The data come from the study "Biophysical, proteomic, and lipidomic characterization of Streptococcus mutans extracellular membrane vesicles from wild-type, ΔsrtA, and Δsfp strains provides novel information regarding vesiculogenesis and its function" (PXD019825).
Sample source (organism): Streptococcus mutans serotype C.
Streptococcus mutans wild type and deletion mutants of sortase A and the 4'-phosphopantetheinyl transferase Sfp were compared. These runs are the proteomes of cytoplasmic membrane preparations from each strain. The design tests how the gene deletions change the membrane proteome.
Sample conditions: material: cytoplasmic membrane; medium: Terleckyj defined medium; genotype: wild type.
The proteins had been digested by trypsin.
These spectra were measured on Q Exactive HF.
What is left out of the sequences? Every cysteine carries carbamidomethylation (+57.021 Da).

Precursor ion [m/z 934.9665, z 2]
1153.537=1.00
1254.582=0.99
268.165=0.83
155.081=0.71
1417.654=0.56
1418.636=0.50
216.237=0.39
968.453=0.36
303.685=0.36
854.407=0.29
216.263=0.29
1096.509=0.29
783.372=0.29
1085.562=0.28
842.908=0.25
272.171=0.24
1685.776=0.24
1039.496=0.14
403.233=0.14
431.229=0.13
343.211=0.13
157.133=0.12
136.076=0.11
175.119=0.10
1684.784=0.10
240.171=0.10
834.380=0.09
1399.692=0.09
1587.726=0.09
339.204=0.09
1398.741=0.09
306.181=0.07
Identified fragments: [(175.119, "y1"), (272.171, "y2"), (343.211, "y3"), (783.372, "y7"), (854.407, "y8"), (968.453, "y9"), (1039.496, "y10"), (1096.509, "y11"), (1153.537, "y12"), (1254.582, "y13"), (1417.654, "y14"), (1587.726, "y16"), (1684.784, "y17"), (842.908, "y17++"), (339.204, "b4"), (834.380, "y17-NH3++"), (157.133, "a2"), (155.081, "int PG"), (268.165, "int IPG"), (431.229, "int PGLY"), (136.076, "imm. Y")]
Peptide: AIPGLYTGGANAGGYYAPR (prob. 99%)
Mods: none | Monoisotopic mass: 1867.9217 Da | Error: -1.7 ppm | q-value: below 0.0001 | Neutral mass: 1867.918 Da